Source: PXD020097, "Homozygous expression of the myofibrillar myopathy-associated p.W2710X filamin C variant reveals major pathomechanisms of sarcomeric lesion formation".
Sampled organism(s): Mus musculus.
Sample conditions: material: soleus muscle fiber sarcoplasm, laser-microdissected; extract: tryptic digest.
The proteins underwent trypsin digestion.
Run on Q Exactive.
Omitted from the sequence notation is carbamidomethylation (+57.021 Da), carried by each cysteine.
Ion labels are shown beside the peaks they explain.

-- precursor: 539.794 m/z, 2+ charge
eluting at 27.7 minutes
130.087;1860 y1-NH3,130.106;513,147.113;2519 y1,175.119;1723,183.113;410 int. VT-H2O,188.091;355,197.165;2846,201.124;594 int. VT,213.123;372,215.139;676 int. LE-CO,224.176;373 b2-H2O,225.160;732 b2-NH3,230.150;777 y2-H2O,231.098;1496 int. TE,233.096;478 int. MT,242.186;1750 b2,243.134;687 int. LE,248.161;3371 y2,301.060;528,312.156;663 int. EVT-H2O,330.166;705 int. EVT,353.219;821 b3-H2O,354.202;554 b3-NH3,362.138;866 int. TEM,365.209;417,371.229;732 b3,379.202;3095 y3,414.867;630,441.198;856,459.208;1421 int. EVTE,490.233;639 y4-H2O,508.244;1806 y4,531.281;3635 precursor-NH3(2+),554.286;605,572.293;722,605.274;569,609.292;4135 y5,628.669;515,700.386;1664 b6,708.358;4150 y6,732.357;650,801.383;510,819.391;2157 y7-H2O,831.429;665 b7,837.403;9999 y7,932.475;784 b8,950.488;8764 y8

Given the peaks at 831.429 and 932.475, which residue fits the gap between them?
Measured gap 101.046 versus residue mass 101.048: a match to threonine (T).

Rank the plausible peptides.
KLEVTEMTK (prob. 99%)

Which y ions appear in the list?
y1, y2, y3, y4, y5, y6, y7 and y8.

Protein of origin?
Titin (Ttn, A2ASS6), residues 20593 to 20601.

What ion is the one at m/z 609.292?
The m/z 609.292 peak is y5, meaning the last 5 residues (TEMTK), charge 1+.

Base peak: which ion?
Peak at m/z 837.403, assigned y7: the last 7 residues (EVTEMTK), charge 1+.